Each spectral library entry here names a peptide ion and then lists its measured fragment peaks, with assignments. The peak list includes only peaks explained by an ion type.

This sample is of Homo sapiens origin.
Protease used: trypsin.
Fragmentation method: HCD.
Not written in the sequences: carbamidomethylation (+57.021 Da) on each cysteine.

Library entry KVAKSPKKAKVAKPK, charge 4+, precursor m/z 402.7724
(129.103,100)(y1-H2O) (130.087,3)(y1-NH3) (147.113,4)(y1) (226.155,20)(y2-H2O) (244.166,14)(y2) (271.688,3)(y5 2+) (356.244,2)(b10 3+) (398.269,4)(precursor-H2O 4+)
(398.517,35)(precursor-NH3 4+) (398.767,18)(precursor-NH3 4+ isotope) (443.298,5)(y4) (460.974,9)(y13 3+) (469.814,3)(b9 2+) (487.988,3)(b14 3+) (488.327,5)(b14 3+ isotope) (493.996,17)(y14 3+)
(542.368,3)(y5) (547.877,4)(y10 2+) (591.390,16)(y11 2+) (655.429,3)(y12 2+)
Match confidence: high, 99%

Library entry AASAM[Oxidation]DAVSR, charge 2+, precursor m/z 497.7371
(115.087,30)(a2) (131.082,17)(int(AS-CO)) (143.082,29)(b2) (159.077,16)(int(AS)) (175.120,27)(y1) (187.072,6)(int(DA)) (212.103,26)(b3-H2O) (230.114,13)(b3)
(245.125,7)(y2-NH3) (262.152,39)(y2) (263.071,6)(int(M[Oxidation]D)) (283.142,5)(b4-H2O) (315.666,5)(y6-CH4SO 2+) (334.107,5)(int(AM[Oxidation]D)) (347.665,20)(y6 2+) (361.221,28)(y3)
(432.258,63)(y4) (547.286,100)(y5) (630.321,48)(y6-CH4SO) (694.321,52)(y6) (701.362,33)(y7-CH4SO) (765.358,20)(y7) (788.391,44)(y8-CH4SO) (852.391,31)(y8)
Match confidence: high, 99%

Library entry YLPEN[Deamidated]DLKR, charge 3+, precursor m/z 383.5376
(136.076,100)(immonium Y) (175.120,68)(y1) (199.109,39)(int(PE-CO)) (208.655,8)(y3 2+) (227.103,17)(int(PE)) (249.161,70)(a2) (416.300,26)(y3) (436.729,13)(y7 2+)
(531.328,29)(y4) (646.354,54)(y5) (775.397,33)(y6)
Match confidence: high, 99%

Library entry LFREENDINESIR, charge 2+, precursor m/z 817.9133
(120.081,17)(immonium F) (158.093,5)(y1-NH3) (175.120,36)(y1) (233.165,8)(a2) (244.094,5)(int(EN)) (261.160,6)(b2) (288.203,5)(y2) (375.237,38)(y3)
(400.236,7)(b3-NH3) (417.262,5)(b3) (618.319,6)(y5) (675.346,17)(b5) (679.334,6)(y11-NH3 2+) (687.836,5)(y11 2+) (731.409,100)(y6) (808.910,7)(precursor-H2O 2+)
(809.406,9)(precursor-NH3 2+) (904.417,85)(b7) (960.478,23)(y8) (1017.515,7)(b8) (1089.525,7)(y9) (1200.563,8)(y10-H2O) (1218.557,21)(y10) (1260.582,19)(b10)
Match confidence: high, 99%